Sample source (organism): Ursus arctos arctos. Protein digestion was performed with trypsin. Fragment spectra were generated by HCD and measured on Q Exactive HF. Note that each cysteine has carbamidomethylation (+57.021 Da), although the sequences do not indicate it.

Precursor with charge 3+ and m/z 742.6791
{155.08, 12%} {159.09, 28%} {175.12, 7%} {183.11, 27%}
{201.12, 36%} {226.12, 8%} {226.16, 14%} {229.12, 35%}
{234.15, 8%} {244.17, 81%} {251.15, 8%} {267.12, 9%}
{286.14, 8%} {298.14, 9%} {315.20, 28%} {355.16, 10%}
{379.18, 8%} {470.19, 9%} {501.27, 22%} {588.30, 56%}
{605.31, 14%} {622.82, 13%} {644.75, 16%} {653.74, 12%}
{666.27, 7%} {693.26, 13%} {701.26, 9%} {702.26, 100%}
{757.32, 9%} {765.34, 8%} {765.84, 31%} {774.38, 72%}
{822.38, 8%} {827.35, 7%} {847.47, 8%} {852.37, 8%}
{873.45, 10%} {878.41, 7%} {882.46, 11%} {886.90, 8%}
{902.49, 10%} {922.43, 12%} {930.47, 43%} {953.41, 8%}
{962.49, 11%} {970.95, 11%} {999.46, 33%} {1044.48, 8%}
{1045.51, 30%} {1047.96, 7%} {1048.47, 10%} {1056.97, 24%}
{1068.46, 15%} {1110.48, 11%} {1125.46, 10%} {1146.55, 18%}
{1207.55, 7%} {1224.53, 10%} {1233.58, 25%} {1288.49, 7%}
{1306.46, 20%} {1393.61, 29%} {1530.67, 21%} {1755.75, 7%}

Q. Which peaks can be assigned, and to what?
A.
244.17 y2 +PK
315.20 y3 +A
501.27 y5 +GE
588.30 y6 +S
774.38 y7 +W
873.45 y8 +V
930.47 y9 +G
1045.51 y10 +N[Deamidated]
1146.55 y11 +T
1233.58 y12 +S
1393.61 y13 +C
1530.67 y14 +H
765.84 y14^2
822.38 y15^2 +I
886.90 y16^2 +E
922.43 y17^2 +A
970.95 y18^2 +P
999.46 y19^2 +G
1056.97 y20^2 +D
229.12 b2 +LD
286.14 b3 +G
226.16 y2-H2O
379.18 y7-NH3^2
757.32 y14-NH3^2
1047.96 y20-H2O^2
1048.47 y20-NH3^2
201.12 a2
155.08 int(GP)
226.12 int(GPA)
251.15 int(IH)
298.14 int(PAE)
355.16 int(GPAE)
159.09 imm. W

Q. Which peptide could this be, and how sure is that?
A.
  LDGPAEIHCSTN[Deamidated]GVWSGEAPK | very high, 99%

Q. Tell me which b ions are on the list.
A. b2 and b3.

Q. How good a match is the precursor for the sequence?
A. By calculation the m/z is 742.6759, which means an error of +4.3 ppm.

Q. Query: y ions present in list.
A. y2, y3, y5, y6, y7, y8, y9, y10, y11, y12, y13, y14, y15, y16, y17, y18, y19 and y20.

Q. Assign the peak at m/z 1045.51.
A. The peak at m/z 1045.51 comes from y10, that is, the last 10 residues (NGVWSGEAPK), charge 1+.